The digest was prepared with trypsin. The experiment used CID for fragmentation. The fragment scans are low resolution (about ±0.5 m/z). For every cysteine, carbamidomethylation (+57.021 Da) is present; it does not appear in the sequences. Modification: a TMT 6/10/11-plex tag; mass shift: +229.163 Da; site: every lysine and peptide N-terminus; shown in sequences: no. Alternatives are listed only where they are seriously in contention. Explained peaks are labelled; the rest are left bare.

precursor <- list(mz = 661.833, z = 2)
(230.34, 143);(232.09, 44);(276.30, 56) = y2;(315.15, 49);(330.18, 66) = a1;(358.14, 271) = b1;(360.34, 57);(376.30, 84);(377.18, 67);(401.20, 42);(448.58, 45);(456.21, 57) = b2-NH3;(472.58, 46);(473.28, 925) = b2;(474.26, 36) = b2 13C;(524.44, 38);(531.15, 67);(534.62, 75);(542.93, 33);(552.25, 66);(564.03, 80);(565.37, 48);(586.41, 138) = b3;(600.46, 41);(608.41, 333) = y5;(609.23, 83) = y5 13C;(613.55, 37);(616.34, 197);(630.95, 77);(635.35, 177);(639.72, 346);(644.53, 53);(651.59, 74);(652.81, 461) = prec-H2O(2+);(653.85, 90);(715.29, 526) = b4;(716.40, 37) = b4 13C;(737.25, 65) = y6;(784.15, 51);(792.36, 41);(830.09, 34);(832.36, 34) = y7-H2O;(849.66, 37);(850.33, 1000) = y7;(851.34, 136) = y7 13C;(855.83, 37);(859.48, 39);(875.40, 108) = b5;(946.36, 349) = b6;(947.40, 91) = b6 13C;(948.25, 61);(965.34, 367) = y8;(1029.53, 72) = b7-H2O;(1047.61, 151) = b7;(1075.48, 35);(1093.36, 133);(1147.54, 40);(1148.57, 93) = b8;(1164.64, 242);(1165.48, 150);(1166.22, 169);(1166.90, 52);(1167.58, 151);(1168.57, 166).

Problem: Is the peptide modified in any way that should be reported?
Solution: No, nothing to report.

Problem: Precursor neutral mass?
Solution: 1321.651 Da, obtained as 2 × (m/z − 1.00728).

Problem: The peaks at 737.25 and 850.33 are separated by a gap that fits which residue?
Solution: The match is leucine or isoleucine (L/I): gap 113.08, residue mass 113.08.

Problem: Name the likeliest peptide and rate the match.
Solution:
#1 QDLECATTR, 99%

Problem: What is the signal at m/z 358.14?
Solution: That peak, m/z 358.14, is b1: the first residue (Q), charge 1+.

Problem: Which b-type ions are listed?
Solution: b1, b2, b3, b4, b5, b6, b7 and b8.